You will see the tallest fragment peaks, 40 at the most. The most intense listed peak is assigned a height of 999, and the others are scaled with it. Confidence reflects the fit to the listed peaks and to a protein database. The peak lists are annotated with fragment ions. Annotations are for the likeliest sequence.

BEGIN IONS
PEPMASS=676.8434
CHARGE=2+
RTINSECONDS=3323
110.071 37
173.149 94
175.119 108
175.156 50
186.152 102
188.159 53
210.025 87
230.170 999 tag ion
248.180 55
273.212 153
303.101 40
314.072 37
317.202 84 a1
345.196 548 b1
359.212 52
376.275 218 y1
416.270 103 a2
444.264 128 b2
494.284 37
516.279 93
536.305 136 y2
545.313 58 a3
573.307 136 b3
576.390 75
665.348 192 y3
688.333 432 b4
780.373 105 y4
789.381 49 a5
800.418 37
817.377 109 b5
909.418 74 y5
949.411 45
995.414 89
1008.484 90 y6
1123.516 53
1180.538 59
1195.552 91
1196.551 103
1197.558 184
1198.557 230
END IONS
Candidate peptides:
1. [+229.1629]-DVQ[+0.9840]DEC[+57.0215]K[+229.1629] | 99%
Mods: a TMT 6/10/11-plex tag on the N-terminus, deamidation on Q3, carbamidomethylation on C6 and a TMT 6/10/11-plex tag on K7 | Elemental formula: C50[13C]8H95N11[15N]2O21S | Monoisotopic mass: 1351.6695 Da | Precursor error: +2.0 ppm | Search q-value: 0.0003 | Taxon: Homo sapiens | Residues the ladder does not order: none

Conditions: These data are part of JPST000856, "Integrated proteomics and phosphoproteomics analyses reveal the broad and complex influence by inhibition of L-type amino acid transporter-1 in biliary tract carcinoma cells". Organism(s): Homo sapiens. Sample details: strain: HuCCT1; material: biliary tract cancer cells; extract: whole proteome. enzyme=trypsin. Spectra were acquired on Q Exactive.